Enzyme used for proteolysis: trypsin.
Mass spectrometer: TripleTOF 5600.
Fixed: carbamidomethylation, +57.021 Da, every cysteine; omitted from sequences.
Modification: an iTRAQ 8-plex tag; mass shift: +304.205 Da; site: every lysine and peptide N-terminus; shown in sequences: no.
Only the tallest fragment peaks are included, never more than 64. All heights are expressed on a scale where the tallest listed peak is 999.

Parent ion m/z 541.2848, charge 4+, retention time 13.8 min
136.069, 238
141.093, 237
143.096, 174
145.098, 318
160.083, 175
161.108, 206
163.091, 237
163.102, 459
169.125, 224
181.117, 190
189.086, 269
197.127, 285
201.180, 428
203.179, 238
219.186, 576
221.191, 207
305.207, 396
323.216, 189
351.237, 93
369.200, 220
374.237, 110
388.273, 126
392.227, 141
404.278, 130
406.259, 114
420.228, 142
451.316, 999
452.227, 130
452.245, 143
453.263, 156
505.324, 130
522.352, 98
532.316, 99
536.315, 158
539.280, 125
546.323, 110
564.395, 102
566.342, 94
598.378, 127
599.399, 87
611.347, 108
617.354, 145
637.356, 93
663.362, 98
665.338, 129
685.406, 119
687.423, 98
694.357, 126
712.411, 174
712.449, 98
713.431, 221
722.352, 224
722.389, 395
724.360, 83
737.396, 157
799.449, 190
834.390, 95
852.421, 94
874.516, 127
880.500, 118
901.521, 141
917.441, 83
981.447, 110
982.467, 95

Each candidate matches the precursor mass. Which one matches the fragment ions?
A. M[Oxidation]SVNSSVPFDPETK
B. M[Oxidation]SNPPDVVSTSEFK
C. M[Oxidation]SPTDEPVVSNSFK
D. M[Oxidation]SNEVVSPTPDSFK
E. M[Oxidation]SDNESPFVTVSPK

Select C (M[Oxidation]SPTDEPVVSNSFK).

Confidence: almost certain
Fragment assignments: 451.32 y1 | 452.25 b1 | 539.28 b2 | 598.38 y2 | 685.41 y3 | 799.45 y4 | 834.39 b5-H2O | 852.42 b5 | 917.44 b6-CH4SO | 981.45 b6